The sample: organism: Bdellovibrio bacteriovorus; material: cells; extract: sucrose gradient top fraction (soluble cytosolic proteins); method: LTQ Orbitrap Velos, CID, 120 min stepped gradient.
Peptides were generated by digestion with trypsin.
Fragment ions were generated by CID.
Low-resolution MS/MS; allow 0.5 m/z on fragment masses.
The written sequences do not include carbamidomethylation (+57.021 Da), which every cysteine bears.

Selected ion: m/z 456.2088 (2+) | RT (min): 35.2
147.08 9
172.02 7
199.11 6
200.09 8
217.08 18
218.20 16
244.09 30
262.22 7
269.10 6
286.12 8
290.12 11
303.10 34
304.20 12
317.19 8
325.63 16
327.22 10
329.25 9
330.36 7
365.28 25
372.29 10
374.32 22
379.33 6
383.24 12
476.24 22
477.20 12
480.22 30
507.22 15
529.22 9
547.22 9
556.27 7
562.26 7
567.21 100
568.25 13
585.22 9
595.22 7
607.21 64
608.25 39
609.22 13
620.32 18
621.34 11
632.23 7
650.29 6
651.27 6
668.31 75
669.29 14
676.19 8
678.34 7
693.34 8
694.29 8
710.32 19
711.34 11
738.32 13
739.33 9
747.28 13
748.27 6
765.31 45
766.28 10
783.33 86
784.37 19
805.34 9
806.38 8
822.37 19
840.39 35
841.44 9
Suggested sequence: AGDTSDFAK
ID confidence: very high, 99%
Error: -0.2 ppm; Share of listed intensity explained: 53%; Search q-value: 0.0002; Precursor neutral mass: 910.403 Da; Order taken from the database: none
Fragment matches: {"147.08": "y1", "365.28": "y3", "480.22": "y4", "567.21": "y5", "668.31": "y6", "783.33": "y7", "840.39": "y8", "244.09": "b3", "547.22": "b6", "694.29": "b7", "765.31": "b8", "200.09": "y2-H2O", "650.29": "y6-H2O", "651.27": "y6-NH3", "822.37": "y8-H2O", "327.22": "b4-H2O", "529.22": "b6-H2O", "676.19": "b7-H2O", "747.28": "b8-H2O", "317.19": "a4", "568.25": "y5 iso1", "669.29": "y6 iso1", "748.27": "b8-H2O iso1", "784.37": "y7 iso1", "841.44": "y8 iso1"}